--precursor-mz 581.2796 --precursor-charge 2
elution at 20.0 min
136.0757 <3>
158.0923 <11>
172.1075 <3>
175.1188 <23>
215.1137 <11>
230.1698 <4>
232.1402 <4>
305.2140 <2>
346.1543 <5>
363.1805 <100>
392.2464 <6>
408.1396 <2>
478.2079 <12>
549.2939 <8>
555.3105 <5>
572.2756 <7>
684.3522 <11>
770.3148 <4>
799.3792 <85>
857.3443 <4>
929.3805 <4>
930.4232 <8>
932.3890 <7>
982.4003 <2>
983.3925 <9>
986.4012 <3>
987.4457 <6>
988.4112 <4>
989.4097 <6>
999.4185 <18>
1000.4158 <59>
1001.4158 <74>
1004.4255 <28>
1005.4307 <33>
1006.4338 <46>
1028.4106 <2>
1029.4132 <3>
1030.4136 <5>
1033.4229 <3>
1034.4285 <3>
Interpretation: [TMTpro]-SYEDMGR
Certainty: moderate, 75%
Precursor neutral mass: 1160.545 Da
Peak labels: {"363.1805": "y3", "799.3792": "b4", "175.1188": "y1", "478.2079": "y4", "215.1137": "y2-NH3", "158.0923": "y1-NH3", "684.3522": "b3", "930.4232": "b5", "572.2756": "prec-H2O++", "987.4457": "b6", "392.2464": "b1", "555.3105": "b2", "346.1543": "y3-NH3", "232.1402": "y2", "770.3148": "y6", "136.0757": "immonium Y", "408.1396": "int YED", "305.2140": "intact tag"}

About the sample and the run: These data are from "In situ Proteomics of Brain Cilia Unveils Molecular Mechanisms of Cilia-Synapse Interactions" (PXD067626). Organism of origin: Mus musculus. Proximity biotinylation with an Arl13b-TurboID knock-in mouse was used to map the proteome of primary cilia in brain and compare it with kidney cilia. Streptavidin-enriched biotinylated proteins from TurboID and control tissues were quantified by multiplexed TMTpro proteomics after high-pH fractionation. Sample conditions: extract: streptavidin-enriched biotinylated proteins; fraction: fraction 2. Digested with trypsin. Peptide fragmentation: HCD.